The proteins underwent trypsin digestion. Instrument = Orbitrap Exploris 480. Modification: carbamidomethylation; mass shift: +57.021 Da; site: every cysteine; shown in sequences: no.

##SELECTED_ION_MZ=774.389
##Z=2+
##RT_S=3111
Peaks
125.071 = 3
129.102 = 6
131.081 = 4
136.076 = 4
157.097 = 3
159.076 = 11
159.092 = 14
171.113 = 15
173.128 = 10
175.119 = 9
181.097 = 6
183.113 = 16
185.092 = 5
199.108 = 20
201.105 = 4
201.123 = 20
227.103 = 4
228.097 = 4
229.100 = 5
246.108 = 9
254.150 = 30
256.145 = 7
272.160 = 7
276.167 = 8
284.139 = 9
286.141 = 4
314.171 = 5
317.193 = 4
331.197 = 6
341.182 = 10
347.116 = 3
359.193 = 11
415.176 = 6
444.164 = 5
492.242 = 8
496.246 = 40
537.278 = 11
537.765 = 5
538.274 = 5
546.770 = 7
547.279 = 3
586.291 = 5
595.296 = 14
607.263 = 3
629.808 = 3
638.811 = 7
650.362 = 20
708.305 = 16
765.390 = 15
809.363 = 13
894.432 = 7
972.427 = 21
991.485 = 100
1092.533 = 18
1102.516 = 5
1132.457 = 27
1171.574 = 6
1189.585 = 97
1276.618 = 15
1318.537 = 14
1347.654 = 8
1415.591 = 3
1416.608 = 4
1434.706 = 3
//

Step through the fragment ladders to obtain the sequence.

The precursor appears at m/z 774.389 with charge 2+; its neutral mass is 1546.763 Da.

y series | from C-terminus | start H2O + H+ (19.018):
y1 175.119: +156.101 = R
y3 317.193: +142.074 = maybe A + A
y5 537.278: +220.085 = a gap consistent with G + Y
y6 650.362: +113.084 = L/I
y7 765.390: +115.028 = D
y8 894.432: +129.042 = E
y9 991.485: +97.053 = P
y10 1092.533: +101.048 = T
y11 1189.585: +97.052 = P
y12 1276.618: +87.033 = S
y13 1347.654: +71.036 = A
Last y ion to whole peptide (MH+): 200.12 = a gap consistent with L/I + S, or T + V

Take a proton (1.007) as the start and read the b series from the N-terminus:
b2 201.123: +200.116 = a gap consistent with L/I + S, or T + V
b3 272.160: +71.037 = A
b4 359.193: +87.033 = S

Result: [200.116]ASPTPEDL[220.085][142.074]R, incomplete where a mass is shown. I and L are not distinguished.

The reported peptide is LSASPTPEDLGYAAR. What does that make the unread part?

The gap of 200.116 is LS, calculated 200.116.
The gap of 220.085 is GY, calculated 220.085.
The gap of 142.074 is AA, calculated 142.074.
Its calculated mass is 1546.763 Da, and the precursor gives 1546.763.

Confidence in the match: very strong
Fragment annotation: y1 (175.119), y3 (317.193), y5 (537.278), y6 (650.362), y7 (765.390), y8 (894.432), y9 (991.485), y9++ (496.246), y10 (1092.533), y10++ (546.770), y11 (1189.585), y11++ (595.296), y12 (1276.618), y12++ (638.811), y13 (1347.654), b2 (201.123), b3 (272.160), b4 (359.193), y10-H2O++ (537.765), y11-H2O (1171.574), y11-H2O++ (586.291), y12-H2O++ (629.808), b2-H2O (183.113), b3-H2O (254.150), b4-H2O (341.182), a2 (173.128), a4 (331.197), int SA-CO (131.081), int SP-CO (157.097), int SA (159.076), int LG (171.113), int PT-H2O (181.097), int SP (185.092), int PT (199.108), int PE (227.103), int SAS-H2O (228.097), int SAS (246.108), int SPT (286.141), Imm-Y (136.076)
Another precursor seems to contribute: MPWCYTTDSETR/2 at m/z 773.82, with b2 (229.100), y2 (276.167), y4 (492.242), y7 (809.363), y8 (972.427), y9 (1132.457), y10 (1318.537), y11 (1415.591)